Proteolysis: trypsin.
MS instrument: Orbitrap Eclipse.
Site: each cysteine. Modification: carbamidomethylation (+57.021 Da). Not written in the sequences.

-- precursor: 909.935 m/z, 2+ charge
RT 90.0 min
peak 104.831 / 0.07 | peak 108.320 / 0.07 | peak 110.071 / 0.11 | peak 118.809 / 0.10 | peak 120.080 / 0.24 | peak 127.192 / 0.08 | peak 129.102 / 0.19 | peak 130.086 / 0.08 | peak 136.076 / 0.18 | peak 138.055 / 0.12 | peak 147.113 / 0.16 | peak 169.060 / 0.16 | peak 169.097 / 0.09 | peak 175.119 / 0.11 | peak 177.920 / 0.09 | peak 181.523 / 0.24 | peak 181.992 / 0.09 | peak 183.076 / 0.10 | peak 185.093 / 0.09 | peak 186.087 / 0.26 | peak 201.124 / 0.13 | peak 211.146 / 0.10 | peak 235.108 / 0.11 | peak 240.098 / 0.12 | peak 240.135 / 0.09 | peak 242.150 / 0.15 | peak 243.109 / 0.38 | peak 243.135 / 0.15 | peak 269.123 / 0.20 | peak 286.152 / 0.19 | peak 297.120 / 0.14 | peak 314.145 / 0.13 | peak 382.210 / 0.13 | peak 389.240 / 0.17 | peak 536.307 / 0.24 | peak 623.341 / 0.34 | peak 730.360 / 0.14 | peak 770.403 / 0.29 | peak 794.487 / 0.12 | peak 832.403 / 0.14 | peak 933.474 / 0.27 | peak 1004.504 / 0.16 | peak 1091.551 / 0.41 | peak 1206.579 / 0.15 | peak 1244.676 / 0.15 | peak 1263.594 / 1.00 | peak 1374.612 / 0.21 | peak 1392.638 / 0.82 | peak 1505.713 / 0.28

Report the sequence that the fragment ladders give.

The precursor has m/z 909.935 and charge 2+, which gives a neutral mass of 1817.855 Da.

y ions: C-terminus first, starting mass water plus a proton (19.018):
y1 147.113: +128.095 = K
y3 389.240: +242.127 = possibly E + L/I, or K + N (order not shown)
y4 536.307: +147.067 = F
y5 623.341: +87.034 = S
y6 770.403: +147.062 = F
y7 933.474: +163.071 = Y
y8 1004.504: +71.030 = A
y9 1091.551: +87.047 = S
y10 1206.579: +115.028 = D
y11 1263.594: +57.015 = G
y12 1392.638: +129.044 = E
y13 1505.713: +113.075 = L/I
Delta (MH+ - last y): 313.15 = a stretch that the mass alone does not identify

In the b series, reading runs from the N-terminus and begins at a proton (1.007):
b2 186.087: +185.080 = possibly A + N, or G + Q (order not shown)
b3 243.109: +57.022 = G
b4 314.145: +71.036 = A

These steps get as far as [gap 185.080]GALEGDSAYFSF[gap 242.127]K, leaving the gaps open. Leu and Ile weigh the same, so both are written L.

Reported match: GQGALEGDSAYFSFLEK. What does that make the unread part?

Gap 185.080 -> GQ (185.080)
Gap 242.127 -> LE (242.127)
Its calculated mass is 1817.847 Da, and the precursor gives 1817.855.

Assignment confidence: confident
Fragment ions: 120.080 Imm-F, 129.102 y1-H2O, 130.086 y1-NH3, 136.076 Imm-Y, 147.113 y1, 169.060 b2-NH3, 186.087 b2, 235.108 internal AY, 242.150 internal GAL, 243.109 b3, 243.135 internal LE, 286.152 a4, 297.120 b4-NH3, 314.145 b4, 389.240 y3, 536.307 y4, 623.341 y5, 770.403 y6, 933.474 y7, 1004.504 y8, 1091.551 y9, 1206.579 y10, 1263.594 y11, 1374.612 y12-H2O, 1392.638 y12, 1505.713 y13